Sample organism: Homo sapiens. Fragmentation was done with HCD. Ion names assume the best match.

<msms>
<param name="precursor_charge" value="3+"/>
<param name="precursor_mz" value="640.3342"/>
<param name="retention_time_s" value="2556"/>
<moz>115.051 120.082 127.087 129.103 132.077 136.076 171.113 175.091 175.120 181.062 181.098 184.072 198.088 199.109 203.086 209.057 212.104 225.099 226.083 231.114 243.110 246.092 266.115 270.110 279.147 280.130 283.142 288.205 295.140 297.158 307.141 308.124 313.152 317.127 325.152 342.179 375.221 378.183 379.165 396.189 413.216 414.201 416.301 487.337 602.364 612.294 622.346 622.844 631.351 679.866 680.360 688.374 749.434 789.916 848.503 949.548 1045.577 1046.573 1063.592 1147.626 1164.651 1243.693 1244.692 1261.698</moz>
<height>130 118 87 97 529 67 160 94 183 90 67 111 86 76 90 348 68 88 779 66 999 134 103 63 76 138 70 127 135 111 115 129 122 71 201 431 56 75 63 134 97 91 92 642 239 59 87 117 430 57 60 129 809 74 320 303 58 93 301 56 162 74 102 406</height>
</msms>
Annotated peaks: immonium F 120.08, VA internal 171.11, AM-CO internal 175.09, PT-H2O internal 181.10, PT internal 199.11, AM internal 203.09, NP internal 212.10, b2-H2O 225.10, b2-NH3 226.08, b2 243.11, MN internal 246.09, y2 288.21, NPT-H2O internal 295.14, NPT internal 313.15, AMN internal 317.13, b3-NH3 325.15, b3 342.18, y6++ 375.22, b4-NH3 396.19, b4 413.22, PTNT internal 414.20, y3 416.30, y4 487.34, y5 602.36, y11-H2O++ 622.35, y11-NH3++ 622.84, y11++ 631.35, y12-NH3++ 679.87, y12++ 688.37, y6 749.43, y7 848.50, y8 949.55, y9-H2O 1045.58, y9-NH3 1046.57, y9 1063.59, y10-NH3 1147.63, y10 1164.65, y11-H2O 1243.69, y11-H2O isotope 1244.69, y11 1261.70
Assignment: NQVAMNPTNTVFDAKRL (almost certain, 99%)
Elemental formula: C82H135N25O26S
Calculated mass: 1917.9731 Da
Share of listed intensity explained: 75%
Bond coverage: 14 of 16
Taxon: Homo sapiens
Stretches of unproven order: N1-Q2, R16-L17